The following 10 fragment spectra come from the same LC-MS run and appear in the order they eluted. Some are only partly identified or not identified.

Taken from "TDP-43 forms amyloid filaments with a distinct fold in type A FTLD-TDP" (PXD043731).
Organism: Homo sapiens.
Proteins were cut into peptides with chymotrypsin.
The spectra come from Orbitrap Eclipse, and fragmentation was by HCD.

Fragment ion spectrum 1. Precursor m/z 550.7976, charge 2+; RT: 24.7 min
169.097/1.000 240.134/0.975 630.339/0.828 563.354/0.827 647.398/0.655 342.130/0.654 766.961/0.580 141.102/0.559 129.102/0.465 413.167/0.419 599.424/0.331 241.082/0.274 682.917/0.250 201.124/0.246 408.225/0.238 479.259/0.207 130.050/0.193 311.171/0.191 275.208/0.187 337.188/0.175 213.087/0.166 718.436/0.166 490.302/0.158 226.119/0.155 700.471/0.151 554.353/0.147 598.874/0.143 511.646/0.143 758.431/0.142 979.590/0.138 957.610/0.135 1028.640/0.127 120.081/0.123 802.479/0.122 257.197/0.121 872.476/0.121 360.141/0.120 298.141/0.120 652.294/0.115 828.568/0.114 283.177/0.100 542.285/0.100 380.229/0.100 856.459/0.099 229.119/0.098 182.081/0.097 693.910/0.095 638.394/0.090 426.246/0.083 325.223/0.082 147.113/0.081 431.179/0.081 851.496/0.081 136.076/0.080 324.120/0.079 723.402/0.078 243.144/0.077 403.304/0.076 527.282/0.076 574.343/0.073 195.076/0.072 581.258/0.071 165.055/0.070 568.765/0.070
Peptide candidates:
#1 DLNKPVRVC[+57.0215], 45%
Assignments: 630.339 = y(5), 201.124 = a(2), 758.431 = y(6), 872.476 = y(7), 542.285 = precursor-NH3++, 229.119 = b(2)

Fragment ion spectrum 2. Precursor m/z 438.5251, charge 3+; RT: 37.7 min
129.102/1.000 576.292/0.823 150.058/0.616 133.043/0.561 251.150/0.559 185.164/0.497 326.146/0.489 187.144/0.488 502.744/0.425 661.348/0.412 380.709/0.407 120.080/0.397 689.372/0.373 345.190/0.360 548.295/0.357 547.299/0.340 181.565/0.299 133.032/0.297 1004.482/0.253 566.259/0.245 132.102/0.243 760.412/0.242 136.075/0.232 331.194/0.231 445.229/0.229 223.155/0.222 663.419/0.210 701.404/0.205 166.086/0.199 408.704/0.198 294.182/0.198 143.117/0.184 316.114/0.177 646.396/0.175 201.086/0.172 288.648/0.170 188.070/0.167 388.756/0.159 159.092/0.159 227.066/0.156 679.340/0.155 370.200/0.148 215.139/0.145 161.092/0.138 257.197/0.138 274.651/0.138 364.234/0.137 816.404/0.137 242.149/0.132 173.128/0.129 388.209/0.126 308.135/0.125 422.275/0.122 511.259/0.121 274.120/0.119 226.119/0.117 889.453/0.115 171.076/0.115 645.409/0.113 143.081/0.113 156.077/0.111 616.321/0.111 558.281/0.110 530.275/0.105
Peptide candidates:
#1 STHLHLAEDC[+57.0215]M, 99%
Mods: carbamidomethylation on C10
Elemental formula: C53H84N16O19S2
Explained intensity: 39%
From protein: Syntaxin-binding protein 1 (STXBP1, P61764)
Position in protein: 345-355
Protein's organism: Homo sapiens
Cleavage: one end was not made by the enzyme
Assignments: 576.292 = b(5), 150.058 = y(1), 133.043 = immonium C(cam), 326.146 = b(3), 502.744 = b(9)++, 380.709 = b(7)++, 689.372 = b(6), 345.190 = b(6)++, 548.295 = a(5), 1004.482 = b(9), 760.412 = b(7), 445.229 = b(8)++, 316.114 = AED internal, 288.648 = b(5)++, 161.092 = a(2), 364.234 = LHL internal, 388.209 = HLH internal, 308.135 = b(3)-H2O, 889.453 = b(8), 171.076 = b(2)-H2O, 558.281 = b(5)-H2O

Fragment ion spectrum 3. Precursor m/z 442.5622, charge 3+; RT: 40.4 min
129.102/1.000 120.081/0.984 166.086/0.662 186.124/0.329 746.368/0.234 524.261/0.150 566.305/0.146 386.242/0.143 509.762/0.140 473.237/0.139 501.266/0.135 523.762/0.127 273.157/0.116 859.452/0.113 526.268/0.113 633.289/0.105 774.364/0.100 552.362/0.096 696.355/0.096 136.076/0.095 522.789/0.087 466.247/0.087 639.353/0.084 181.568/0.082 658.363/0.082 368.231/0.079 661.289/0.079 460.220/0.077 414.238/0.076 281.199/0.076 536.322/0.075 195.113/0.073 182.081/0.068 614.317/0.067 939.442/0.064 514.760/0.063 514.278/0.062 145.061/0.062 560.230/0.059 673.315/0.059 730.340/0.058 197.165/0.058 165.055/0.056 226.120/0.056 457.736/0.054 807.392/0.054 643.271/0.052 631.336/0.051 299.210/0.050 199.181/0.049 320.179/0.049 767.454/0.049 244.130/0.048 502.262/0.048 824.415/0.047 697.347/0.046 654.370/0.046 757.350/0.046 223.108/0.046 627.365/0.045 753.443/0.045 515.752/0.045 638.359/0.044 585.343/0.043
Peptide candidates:
#1 SGKIDQC[+57.0215]RTIF picked at isotope +1, 99%
Mods: carbamidomethylation on C7
Elemental formula: C56H93N17O18S
Explained intensity: 41%
From protein: SUMO-activating enzyme subunit 2 (UBA2, Q9UBT2)
Position in protein: 407-417
Protein's organism: Homo sapiens
Assignments: 120.081 = immonium F, 166.086 = y(1), 524.261 = b(9)++ isotope, 386.242 = b(4), 473.237 = b(8)++, 501.266 = b(5), 523.762 = b(9)++, 273.157 = b(3), 696.355 = y(5), 368.231 = b(4)-H2O, 414.238 = GKID internal, 536.322 = y(4), 939.442 = y(7), 514.760 = b(9)-H2O++, 145.061 = b(2), 560.230 = DQC[+57.0215]R internal, 807.392 = y(6)-NH3, 299.210 = GKI internal, 824.415 = y(6)

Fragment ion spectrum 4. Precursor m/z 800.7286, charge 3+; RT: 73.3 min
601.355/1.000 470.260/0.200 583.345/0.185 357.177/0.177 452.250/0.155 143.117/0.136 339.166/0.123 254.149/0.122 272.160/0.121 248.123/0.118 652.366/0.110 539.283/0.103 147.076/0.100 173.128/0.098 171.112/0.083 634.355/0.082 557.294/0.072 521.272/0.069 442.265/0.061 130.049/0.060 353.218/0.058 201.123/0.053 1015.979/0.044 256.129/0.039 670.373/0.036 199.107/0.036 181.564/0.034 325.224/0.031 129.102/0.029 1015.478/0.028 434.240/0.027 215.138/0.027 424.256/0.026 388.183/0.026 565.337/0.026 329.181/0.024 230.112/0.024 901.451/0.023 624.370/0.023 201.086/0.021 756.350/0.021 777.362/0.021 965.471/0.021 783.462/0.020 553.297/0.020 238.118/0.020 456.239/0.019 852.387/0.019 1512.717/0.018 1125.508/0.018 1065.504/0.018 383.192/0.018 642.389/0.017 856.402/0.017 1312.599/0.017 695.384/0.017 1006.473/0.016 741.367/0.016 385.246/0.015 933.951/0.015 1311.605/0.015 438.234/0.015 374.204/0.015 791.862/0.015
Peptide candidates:
#1 GITVAELTGDHQLC[+57.0215]KEEISATQ, 90%
Mods: carbamidomethylation on C14
Elemental formula: C100H166N28O38S
Explained intensity: 25%
From protein: U5 small nuclear ribonucleoprotein 200 kDa helicase (SNRNP200, O75643)
Position in protein: 563-584
Protein's organism: Homo sapiens
Cleavage: one end was not made by the enzyme
Assignments: 143.117 = a(2), 254.149 = b(3)-H2O, 272.160 = b(3), 248.123 = y(2), 147.076 = y(1), 171.112 = b(2), 442.265 = b(5), 130.049 = y(1)-NH3, 353.218 = b(4)-H2O, 1015.979 = y(18)++ isotope, 1015.478 = y(18)++, 424.256 = b(5)-H2O, 388.183 = y(4)-H2O, 230.112 = y(2)-H2O, 777.362 = y(7), 553.297 = b(6)-H2O, 1006.473 = y(18)-H2O++, 385.246 = ITVA internal

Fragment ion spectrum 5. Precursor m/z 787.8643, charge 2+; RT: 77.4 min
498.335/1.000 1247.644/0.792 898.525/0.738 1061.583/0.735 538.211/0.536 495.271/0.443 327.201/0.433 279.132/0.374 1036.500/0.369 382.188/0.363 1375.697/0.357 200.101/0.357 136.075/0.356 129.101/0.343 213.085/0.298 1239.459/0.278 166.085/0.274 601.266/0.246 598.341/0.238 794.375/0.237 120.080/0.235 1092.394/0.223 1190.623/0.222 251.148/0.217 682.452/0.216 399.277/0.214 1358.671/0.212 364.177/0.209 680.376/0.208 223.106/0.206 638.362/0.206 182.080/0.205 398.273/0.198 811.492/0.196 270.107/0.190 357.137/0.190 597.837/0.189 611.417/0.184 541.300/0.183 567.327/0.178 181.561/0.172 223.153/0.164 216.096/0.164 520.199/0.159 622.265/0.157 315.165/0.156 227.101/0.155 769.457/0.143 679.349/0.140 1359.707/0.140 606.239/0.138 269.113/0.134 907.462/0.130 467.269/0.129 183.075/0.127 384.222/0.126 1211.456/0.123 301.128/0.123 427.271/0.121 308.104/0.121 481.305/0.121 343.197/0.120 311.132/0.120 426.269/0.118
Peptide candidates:
#1 HIMIPSDIEPDGSY picked at isotope +1, 99%
Mods: none
Elemental formula: C69H104N16O24S
Explained intensity: 25%
From protein: WD repeat and FYVE domain-containing protein 3 (WDFY3, Q8IZQ1)
Position in protein: 2172-2185
Protein's organism: Homo sapiens
Assignments: 538.211 = y(5), 495.271 = b(4), 1036.500 = b(9), 382.188 = b(3), 136.075 = immonium Y, 794.375 = b(7), 251.148 = b(2), 364.177 = b(3)-H2O, 182.080 = y(1), 270.107 = PDG internal, 357.137 = PDGS internal, 223.153 = a(2), 520.199 = y(5)-H2O, 679.349 = b(6), 269.113 = y(2), 907.462 = b(8)

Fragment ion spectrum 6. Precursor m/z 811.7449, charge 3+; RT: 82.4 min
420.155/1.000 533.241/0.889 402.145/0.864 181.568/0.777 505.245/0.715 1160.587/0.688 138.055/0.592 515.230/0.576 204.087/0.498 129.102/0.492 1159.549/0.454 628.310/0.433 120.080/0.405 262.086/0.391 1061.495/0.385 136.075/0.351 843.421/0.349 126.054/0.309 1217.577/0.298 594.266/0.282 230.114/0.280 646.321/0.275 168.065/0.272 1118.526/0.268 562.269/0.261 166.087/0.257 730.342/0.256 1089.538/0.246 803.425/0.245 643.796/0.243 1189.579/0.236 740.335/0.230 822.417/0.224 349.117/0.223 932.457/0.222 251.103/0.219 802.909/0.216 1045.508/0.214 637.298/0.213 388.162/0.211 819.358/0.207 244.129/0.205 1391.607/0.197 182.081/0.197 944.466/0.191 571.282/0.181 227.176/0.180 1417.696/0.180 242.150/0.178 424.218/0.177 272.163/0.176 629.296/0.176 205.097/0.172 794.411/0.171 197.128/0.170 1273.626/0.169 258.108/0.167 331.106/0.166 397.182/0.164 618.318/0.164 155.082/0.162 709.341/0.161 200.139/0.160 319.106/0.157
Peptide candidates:
#1 EERISDLTTNLAEEEEKAKNL picked at isotope +1, 90%
Mods: none
Elemental formula: C101H170N28O41
Explained intensity: 16%
From protein: Myosin-11 (MYH11, P35749)
Position in protein: 1005-1025
Protein's organism: Homo sapiens
Assignments: 1160.587 = y(10), 1159.549 = b(10), 628.310 = b(11)-NH3++, 843.421 = b(7), 730.342 = b(6), 1089.538 = y(9), 1045.508 = b(9), 944.466 = b(8), 571.282 = b(10)-H2O++, 397.182 = b(3)-H2O

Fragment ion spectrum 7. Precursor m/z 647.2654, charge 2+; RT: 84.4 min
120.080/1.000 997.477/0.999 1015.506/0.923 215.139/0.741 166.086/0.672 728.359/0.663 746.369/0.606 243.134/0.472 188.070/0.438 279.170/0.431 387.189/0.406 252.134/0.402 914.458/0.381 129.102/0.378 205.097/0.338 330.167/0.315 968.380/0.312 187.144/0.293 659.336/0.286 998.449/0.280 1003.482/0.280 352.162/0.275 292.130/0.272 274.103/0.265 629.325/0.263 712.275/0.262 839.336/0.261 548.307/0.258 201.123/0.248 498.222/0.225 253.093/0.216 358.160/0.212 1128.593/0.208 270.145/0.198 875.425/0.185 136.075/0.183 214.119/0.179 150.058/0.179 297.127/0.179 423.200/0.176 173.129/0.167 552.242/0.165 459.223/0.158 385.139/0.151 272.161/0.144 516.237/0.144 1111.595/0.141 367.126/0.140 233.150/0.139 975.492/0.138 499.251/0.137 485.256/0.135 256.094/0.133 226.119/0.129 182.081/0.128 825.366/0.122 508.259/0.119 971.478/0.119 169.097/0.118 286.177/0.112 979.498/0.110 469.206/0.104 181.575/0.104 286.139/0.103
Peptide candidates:
#1 DHVAEC[+57.0215]LGDFM, 90%
Mods: carbamidomethylation on C6
Elemental formula: C54H80N14O19S2
Explained intensity: 14%
From protein: Hexokinase-1 (HK1, P19367)
Position in protein: 128-138
Protein's organism: Homo sapiens
Cleavage: one end was not made by the enzyme
Assignments: 120.080 = immonium F, 352.162 = b(3), 712.275 = b(6), 253.093 = b(2), 150.058 = y(1), 297.127 = y(2), 423.200 = b(4), 552.242 = b(5), 825.366 = b(7)

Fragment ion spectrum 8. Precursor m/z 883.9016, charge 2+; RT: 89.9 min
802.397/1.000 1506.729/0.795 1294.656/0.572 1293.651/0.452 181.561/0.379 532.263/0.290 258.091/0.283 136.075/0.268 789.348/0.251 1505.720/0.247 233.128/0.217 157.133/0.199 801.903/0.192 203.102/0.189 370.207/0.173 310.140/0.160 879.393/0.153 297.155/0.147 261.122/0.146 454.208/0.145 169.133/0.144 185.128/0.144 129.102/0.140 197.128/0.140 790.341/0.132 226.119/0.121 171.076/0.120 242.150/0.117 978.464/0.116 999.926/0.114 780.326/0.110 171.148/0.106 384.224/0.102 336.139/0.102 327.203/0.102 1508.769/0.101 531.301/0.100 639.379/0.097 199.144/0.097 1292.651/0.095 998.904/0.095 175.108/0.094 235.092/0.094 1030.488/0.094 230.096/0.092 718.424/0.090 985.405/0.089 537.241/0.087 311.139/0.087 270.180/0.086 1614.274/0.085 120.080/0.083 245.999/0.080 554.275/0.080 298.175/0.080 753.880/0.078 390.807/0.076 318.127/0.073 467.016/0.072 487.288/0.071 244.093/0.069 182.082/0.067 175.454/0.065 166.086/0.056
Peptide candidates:
#1 VVAFSDEMVPC[+57.0215]PVTTD, 90%
Mods: carbamidomethylation on C11
Elemental formula: C76H119N17O27S2
Explained intensity: 14%
From protein: RNA-binding protein RO60 (RO60, P10155)
Position in protein: 412-427
Protein's organism: Homo sapiens
Cleavage: one end was not made by the enzyme
Assignments: 532.263 = y(5), 789.348 = y(7), 879.393 = b(8), 978.464 = b(9), 171.148 = a(2), 336.139 = y(3), 199.144 = b(2), 235.092 = y(2), 270.180 = b(3), 120.080 = immonium F, 318.127 = y(3)-H2O

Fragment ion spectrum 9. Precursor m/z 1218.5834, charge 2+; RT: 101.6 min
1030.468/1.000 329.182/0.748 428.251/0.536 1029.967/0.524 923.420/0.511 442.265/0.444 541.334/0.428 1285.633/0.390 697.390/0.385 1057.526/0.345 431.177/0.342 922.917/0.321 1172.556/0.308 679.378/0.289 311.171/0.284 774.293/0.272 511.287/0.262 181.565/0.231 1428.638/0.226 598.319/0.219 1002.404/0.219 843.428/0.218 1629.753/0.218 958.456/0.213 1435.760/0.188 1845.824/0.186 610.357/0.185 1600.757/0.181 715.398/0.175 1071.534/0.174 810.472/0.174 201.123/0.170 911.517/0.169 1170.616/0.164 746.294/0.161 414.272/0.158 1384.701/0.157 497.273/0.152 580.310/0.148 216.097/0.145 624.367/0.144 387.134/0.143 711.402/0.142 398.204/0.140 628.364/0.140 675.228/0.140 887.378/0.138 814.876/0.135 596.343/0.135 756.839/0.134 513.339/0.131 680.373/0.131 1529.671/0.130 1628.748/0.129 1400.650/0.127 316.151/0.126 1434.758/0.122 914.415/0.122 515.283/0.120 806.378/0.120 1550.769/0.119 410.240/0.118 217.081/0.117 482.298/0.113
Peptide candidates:
#1 C[+39.9949]KDC[+57.0215]QVIDGRNVTVTDVDIVF, 70%
Assignments: 1030.468 = b(18)++ isotope, 1029.967 = b(18)++, 923.420 = b(16)++ isotope, 431.177 = TDVD internal, 922.917 = b(16)++, 774.293 = b(6), 1428.638 = b(12), 1002.404 = b(8), 1629.753 = b(14) isotope, 1435.760 = y(13) isotope, 1600.757 = a(14), 746.294 = a(6), 387.134 = b(3), 675.228 = b(5), 887.378 = b(7), 814.876 = b(14)++, 756.839 = b(13)-NH3++, 680.373 = y(12)-H2O++, 1529.671 = b(13), 1628.748 = b(14), 1400.650 = a(12), 316.151 = VTD internal, 1434.758 = y(13), 914.415 = b(16)-NH3++

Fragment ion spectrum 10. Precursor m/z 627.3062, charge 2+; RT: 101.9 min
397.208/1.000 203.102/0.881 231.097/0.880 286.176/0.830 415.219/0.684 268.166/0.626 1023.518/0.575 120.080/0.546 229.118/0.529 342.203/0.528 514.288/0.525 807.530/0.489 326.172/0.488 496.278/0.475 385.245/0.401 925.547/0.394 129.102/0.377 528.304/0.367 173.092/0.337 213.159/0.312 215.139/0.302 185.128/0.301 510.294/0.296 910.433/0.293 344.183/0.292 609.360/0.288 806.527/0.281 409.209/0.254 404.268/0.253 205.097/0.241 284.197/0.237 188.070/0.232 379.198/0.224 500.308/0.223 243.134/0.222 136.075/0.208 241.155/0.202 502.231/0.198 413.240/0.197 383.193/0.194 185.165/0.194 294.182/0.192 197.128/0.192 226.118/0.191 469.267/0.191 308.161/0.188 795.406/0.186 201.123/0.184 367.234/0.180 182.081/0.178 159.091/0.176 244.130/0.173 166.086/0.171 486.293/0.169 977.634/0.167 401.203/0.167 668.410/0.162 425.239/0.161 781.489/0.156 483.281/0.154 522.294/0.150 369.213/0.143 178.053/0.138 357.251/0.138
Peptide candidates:
#1 TELDSWIDKF, 99%
Mods: none
Elemental formula: C58H84N12O19
Explained intensity: 26%
Cleavage: one end was not made by the enzyme
Assignments: 203.102 = a(2), 231.097 = b(2), 1023.518 = y(8), 120.080 = immonium F, 326.172 = b(3)-H2O, 910.433 = y(7), 344.183 = b(3), 409.209 = y(3), 502.231 = LDSW internal, 294.182 = y(2), 795.406 = y(6), 159.091 = immonium W, 166.086 = y(1), 522.294 = y(4)